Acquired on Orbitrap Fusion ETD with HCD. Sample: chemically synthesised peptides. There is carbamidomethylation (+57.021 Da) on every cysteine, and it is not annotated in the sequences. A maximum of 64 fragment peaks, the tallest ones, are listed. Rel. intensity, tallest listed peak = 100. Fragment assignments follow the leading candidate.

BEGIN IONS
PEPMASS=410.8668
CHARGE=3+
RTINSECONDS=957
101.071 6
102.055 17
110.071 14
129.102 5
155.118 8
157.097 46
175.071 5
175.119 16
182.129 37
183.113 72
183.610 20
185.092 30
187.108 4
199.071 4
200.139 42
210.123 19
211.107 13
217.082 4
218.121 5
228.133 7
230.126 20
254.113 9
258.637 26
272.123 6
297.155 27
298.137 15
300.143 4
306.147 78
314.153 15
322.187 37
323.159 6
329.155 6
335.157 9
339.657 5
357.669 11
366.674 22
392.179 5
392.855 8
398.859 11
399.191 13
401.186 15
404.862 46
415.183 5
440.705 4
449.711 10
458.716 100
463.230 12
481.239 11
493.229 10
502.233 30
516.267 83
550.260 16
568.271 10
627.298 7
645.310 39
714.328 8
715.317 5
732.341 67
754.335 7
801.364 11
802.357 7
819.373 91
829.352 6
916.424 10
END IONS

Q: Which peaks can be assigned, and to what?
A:
175.12: y1
322.19: y2
230.13: y3++
516.27: y4
258.64: y4++
645.31: y5
323.16: y5++
732.34: y6
366.67: y6++
819.37: y7
916.42: y8
458.72: y8++
306.15: y8+++
502.23: y9++
335.16: y9+++
228.13: b2
627.30: y5-H2O
314.15: y5-H2O++
714.33: y6-H2O
357.67: y6-H2O++
801.36: y7-H2O
401.19: y7-H2O++
449.71: y8-H2O++
493.23: y9-H2O++
210.12: b2-H2O
211.11: b2-NH3
297.16: b3-H2O
298.14: b3-NH3
481.24: b5-H2O
568.27: b6-H2O
754.34: b8-H2O
101.07: a1
200.14: a2
404.86: p-H2O+++
157.10: internal-SP-CO
175.07: internal-SS
185.09: internal-SP
187.11: internal-VS
199.07: internal-SE-H2O
217.08: internal-SE
254.11: internal-SPS-H2O
272.12: internal-SPS
102.06: Imm-E
110.07: Imm-H
802.36: y7-H2O iso1

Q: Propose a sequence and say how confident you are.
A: QVSPSSEGHFR
Probability correct: 0.99